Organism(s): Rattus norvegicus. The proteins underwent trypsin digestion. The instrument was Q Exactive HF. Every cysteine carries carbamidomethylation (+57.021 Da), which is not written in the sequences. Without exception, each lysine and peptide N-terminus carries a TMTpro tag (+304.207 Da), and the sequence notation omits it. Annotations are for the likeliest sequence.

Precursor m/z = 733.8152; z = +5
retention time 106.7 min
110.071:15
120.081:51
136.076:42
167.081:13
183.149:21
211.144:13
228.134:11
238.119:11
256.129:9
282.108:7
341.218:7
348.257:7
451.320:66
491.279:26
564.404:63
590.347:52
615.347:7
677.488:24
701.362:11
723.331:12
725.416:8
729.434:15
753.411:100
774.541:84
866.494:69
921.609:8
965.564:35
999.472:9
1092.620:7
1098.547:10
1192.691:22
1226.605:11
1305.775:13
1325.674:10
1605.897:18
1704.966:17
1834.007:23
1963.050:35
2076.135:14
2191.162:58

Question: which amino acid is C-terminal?
Lysine, K.

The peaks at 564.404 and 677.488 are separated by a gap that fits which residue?
Gap of 113.084 observed, consistent with residue mass 113.084 for leucine or isoleucine (L/I).

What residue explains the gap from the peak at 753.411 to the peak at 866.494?
Observed 113.083, residue mass 113.084, matched to leucine or isoleucine (L/I).

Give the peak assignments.
y1 +K = 451.320, y2 +L = 564.404, y3 +L = 677.488, y4 +P = 774.541, y5 +F = 921.609, b2 +AD = 491.279, b3 +V = 590.347, b4 +Y = 753.411, b5 +L = 866.494, b6 +V = 965.564, b8 +QV = 1192.691, b9 +L = 1305.775, b11 +YH = 1605.897, b12 +V = 1704.966, b13 +E = 1834.007, b14 +E = 1963.050, b15 +L = 2076.135, b16 +D = 2191.162, y11-NH3²⁺ = 729.434, a1 = 348.257, a4 = 725.416, int PL-CO = 183.149, int PL = 211.144, int VQ = 228.134, int PSA-H2O = 238.119, int PSA = 256.129, int LVQ = 341.218, imm H = 110.071, imm F = 120.081, imm Y = 136.076

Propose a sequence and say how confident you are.
ADVYLVQVLYHVEELDPSALANFPLLK
Reliability: high
Could also be: none

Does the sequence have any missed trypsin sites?
No, none.

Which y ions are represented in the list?
y1, y2, y3, y4 and y5.

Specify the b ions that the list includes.
b2, b3, b4, b5, b6, b8, b9, b11, b12, b13, b14, b15 and b16.

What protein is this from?
Glutathione S-transferase alpha-3 (Gsta3, P04904), residues 156 to 182.